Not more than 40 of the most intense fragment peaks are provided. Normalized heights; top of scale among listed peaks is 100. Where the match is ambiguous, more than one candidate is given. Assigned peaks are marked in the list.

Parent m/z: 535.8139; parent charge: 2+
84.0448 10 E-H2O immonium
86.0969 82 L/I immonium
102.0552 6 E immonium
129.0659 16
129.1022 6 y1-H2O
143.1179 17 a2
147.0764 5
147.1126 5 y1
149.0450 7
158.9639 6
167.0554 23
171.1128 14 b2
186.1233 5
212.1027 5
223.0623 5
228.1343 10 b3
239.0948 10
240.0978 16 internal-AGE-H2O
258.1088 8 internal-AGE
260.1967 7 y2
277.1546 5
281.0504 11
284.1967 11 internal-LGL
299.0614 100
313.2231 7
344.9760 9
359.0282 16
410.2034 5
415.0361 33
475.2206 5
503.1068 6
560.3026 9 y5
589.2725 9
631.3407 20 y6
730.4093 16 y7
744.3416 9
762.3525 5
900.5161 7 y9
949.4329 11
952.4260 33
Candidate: GLGLVAGENIK, 99%
Error: +0.1 ppm
Protein: Small ribosomal subunit protein uS5 (rps5p, A0A060HQ02)
Location: 156-166
Taxon: Nitrososphaera viennensis
Measured neutral mass: 1069.613 Da
Residues whose order the peaks leave open: G1-L2, G7-N9

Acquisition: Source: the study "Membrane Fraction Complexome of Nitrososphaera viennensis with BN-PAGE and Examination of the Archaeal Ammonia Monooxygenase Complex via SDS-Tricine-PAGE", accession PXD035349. The specimen is from Nitrososphaera viennensis EN76. The protease here was trypsin. Instrument used: Q Exactive HF. Fragment peaks have been charge-reduced to 1+ wherever their charge could be determined.